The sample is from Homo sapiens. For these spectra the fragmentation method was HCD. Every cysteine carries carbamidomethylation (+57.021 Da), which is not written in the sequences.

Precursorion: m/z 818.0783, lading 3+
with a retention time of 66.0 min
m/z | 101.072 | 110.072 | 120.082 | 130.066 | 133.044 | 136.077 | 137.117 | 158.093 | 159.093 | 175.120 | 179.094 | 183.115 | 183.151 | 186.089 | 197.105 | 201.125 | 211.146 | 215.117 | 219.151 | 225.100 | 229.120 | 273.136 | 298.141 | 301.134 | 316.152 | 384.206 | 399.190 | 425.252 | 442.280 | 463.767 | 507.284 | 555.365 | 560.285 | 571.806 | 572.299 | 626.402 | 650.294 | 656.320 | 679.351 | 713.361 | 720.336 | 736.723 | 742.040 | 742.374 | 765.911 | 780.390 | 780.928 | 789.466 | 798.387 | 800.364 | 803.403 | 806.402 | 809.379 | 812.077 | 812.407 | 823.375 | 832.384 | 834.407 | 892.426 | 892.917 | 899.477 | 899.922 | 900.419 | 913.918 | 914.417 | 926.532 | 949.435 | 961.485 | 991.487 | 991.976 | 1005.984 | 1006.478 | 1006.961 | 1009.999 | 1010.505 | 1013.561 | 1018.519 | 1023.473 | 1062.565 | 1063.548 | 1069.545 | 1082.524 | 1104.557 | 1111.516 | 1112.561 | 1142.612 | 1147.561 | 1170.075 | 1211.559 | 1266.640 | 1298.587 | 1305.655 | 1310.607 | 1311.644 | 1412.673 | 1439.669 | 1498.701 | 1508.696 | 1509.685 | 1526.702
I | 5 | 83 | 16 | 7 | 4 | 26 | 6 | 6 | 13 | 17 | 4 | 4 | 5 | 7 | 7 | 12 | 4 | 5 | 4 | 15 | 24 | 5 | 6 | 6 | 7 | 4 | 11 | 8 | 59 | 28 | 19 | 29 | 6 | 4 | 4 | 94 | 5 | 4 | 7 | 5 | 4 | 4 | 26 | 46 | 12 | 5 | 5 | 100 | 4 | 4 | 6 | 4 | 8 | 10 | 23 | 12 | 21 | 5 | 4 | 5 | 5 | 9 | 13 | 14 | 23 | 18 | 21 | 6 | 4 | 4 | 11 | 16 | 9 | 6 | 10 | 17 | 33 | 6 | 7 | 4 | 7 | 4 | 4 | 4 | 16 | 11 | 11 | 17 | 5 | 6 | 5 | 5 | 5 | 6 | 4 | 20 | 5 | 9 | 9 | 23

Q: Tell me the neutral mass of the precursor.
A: 2451.213 Da, calculated as (m/z − 1.00728) × 3.

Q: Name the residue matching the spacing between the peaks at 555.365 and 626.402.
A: A gap of 71.037 fits alanine (A), residue mass 71.037.

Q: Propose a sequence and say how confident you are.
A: IDSTPYRQWYESHYALPLGR
How sure: high, 99%
Other possibilities: none in contention

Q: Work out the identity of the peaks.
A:
- y1, 175.120
- y4, 442.280
- y5, 555.365
- y6, 626.402
- y7, 789.466
- y8, 926.532
- y8^2, 463.767
- y9, 1013.561
- y9^2, 507.284
- y10, 1142.612
- y10^2, 571.806
- y16^2, 1018.519
- y18^2, 1112.561
- y18^3, 742.040
- y19^2, 1170.075
- b2, 229.120
- b3, 316.152
- b8, 961.485
- b9, 1147.561
- b11, 1439.669
- b11^2, 720.336
- b12, 1526.702
- b13^2, 832.384
- b14^2, 913.918
- b15^2, 949.435
- b16^2, 1005.984
- y1-NH3, 158.093
- y2-NH3, 215.117
- y4-NH3, 425.252
- y16-NH3^2, 1009.999
- b3-H2O, 298.141
- b4-H2O, 399.190
- b12-H2O, 1508.696
- b12-NH3, 1509.685
- b13-H2O^2, 823.375
- a2, 201.125
- a12, 1498.701
- parent-H2O^3, 812.077
- parent-NH3^3, 812.407
- internal-LP-CO, 183.151
- internal-SH-CO, 197.105
- internal-LP, 211.146
- internal-SH, 225.100
- internal-HY-CO, 273.136
- internal-HY, 301.134
- imm. Q, 101.072
- imm. H, 110.072
- imm. Y, 136.077
- imm. W, 159.093
- y18^3 iso1, 742.374
- b14^2 iso1, 914.417
- b16^2 iso1, 1006.478
- y16-NH3^2 iso1, 1010.505